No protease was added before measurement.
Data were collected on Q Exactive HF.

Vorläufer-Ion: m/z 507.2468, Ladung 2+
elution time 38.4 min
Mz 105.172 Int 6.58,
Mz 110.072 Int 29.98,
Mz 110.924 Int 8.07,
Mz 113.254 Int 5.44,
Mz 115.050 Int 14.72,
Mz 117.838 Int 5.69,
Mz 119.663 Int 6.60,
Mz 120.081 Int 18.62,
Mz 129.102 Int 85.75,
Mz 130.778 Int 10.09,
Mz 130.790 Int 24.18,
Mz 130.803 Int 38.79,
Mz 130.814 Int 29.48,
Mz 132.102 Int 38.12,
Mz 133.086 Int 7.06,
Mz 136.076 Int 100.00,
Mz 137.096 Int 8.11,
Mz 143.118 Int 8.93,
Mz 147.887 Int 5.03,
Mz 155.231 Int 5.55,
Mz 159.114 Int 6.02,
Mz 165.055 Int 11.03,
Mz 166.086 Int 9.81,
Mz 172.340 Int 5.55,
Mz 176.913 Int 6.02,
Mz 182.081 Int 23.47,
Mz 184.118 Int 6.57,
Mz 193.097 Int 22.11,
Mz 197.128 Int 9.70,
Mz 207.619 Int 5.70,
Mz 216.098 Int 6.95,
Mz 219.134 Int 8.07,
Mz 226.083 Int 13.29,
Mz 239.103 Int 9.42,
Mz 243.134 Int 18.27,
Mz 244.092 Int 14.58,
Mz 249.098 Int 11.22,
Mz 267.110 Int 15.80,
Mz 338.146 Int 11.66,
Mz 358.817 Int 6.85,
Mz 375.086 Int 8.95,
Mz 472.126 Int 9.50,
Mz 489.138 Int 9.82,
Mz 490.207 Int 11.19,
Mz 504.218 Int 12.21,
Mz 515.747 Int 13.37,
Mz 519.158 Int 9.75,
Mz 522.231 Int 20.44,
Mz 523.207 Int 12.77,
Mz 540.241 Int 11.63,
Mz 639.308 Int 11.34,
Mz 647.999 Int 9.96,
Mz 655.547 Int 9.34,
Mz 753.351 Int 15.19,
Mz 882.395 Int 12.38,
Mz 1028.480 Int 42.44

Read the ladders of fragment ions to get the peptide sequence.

The precursor appears at m/z 507.2468 with charge 2+; its neutral mass is 1012.479 Da.

b series, reading in from the N-terminus, initial value a proton (1.007):
b2 267.110: +266.103 = a gap that fits E + H (order open)
b3 338.146: +71.036 = A
b5 540.241: +202.095 = a gap that fits A + M, or C + V, or T + T (order open)
b6 639.308: +99.067 = V
b7 753.351: +114.043 = N
b8 882.395: +129.044 = E
Last b ion to MH+ minus water: 113.08 = L/I

Sequence with mass gaps: <gap 266.103>A<gap 202.095>VNEL. L = Leu or Ile.

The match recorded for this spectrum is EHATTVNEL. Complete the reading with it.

266.103 Da is EH, whose residues add up to 266.102.
202.095 Da is TT, whose residues add up to 202.095.
Total: 1012.483 Da calculated, 1012.479 Da from the precursor.

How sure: 99%
Fragment assignments:
110.072  immonium H
132.102  y1
243.134  y2-H2O
249.098  b2-H2O
267.110  b2
338.146  b3
522.231  b5-H2O
540.241  b5
639.308  b6
753.351  b7
882.395  b8